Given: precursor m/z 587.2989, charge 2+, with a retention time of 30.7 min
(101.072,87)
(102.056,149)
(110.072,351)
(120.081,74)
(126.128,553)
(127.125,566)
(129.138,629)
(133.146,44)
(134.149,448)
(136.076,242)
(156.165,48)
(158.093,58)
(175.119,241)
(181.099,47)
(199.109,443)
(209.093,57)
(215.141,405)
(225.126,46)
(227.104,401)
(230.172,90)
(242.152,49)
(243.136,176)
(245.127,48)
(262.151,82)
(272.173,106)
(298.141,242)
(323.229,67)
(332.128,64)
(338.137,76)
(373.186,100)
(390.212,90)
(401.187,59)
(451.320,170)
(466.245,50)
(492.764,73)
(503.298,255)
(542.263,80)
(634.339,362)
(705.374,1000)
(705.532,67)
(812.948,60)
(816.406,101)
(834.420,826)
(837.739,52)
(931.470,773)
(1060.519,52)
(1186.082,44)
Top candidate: IEPEAMLQSR, 90%
Elemental formula: C49H84N14O17S
Monoisotopic mass: 1172.5860 Da
Error: -2.3 ppm
Backbone bonds with an ion: 9 of 9
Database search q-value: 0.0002
Protein: Band 4.1-like protein 1 (Epb41l1, Q9Z2H5)
Order taken from the database: none
Annotation: y1 175.12, y2 262.15, y3 390.21, y4 503.30, y5 634.34, y6 705.37, y7 834.42, y8 931.47, y8++ 466.25, y9 1060.52, b2 243.14, y1-NH3 158.09, y2-NH3 245.13, y3-NH3 373.19, y7-H2O 816.41, b2-H2O 225.13, a2 215.14, int EP-CO 199.11, int EP-H2O 209.09, int EP 227.10, int LQ 242.15, int PEA 298.14, int EAM 332.13, immonium Q 101.07, immonium E 102.06

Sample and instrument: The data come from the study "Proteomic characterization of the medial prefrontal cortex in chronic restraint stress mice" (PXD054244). Species of origin: Mus musculus. Experimental condition: material: medial prefrontal cortex. The peptides come from proteins digested with trypsin. MS/MS acquired on Orbitrap Fusion Lumos.